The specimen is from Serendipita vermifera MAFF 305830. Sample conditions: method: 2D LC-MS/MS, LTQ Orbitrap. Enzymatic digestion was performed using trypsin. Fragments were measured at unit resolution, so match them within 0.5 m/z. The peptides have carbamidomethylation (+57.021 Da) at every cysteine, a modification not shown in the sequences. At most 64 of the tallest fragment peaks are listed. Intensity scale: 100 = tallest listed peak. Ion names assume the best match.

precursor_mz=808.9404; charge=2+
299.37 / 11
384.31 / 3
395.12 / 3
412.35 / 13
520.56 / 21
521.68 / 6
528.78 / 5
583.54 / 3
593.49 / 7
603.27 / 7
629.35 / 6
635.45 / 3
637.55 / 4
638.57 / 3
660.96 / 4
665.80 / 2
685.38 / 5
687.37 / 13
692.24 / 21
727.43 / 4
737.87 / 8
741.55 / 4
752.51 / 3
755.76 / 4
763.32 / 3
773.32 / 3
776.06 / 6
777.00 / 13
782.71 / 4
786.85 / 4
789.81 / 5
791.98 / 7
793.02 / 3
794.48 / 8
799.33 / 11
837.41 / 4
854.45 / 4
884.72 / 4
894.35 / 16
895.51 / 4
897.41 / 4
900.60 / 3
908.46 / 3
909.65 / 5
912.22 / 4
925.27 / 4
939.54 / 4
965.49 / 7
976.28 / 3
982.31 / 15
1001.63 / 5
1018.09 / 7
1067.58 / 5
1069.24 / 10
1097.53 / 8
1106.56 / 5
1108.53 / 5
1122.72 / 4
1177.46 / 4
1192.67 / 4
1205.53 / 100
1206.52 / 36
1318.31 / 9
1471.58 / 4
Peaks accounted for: 520.56 is y4, 635.45 is y5, 692.24 is y6, 763.32 is y7, 894.35 is y8, 1108.53 is y10, 1205.53 is y11, 603.27 is y11++, 1318.31 is y12, 752.51 is y14++, 299.37 is b3, 412.35 is b4, 854.45 is b8, 925.27 is b9, 982.31 is b10, 1097.53 is b11, 395.12 is b4-NH3, 837.41 is b8-NH3, 908.46 is b9-NH3, 965.49 is b10-NH3, 1177.46 is b12-NH3, 384.31 is a4, 897.41 is a9, 521.68 is y4 isotope, 895.51 is y8 isotope, 1206.52 is y11 isotope
Putative peptide: INALPTLMAGDPYLK
Est. probability: 99%
Mods: none
Calculated monoisotopic mass: 1615.8644 Da
Precursor error: +1.2 ppm
Matched intensity: 61%
Bonds covered: 9 of 14
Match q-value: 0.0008
Protein match: Heparinase II/III-like C-terminal domain-containing protein (M408DRAFT_325905, A0A0C2X923)
Location: 170-184
Organism: Serendipita vermifera
Precursor neutral mass: 1615.866 Da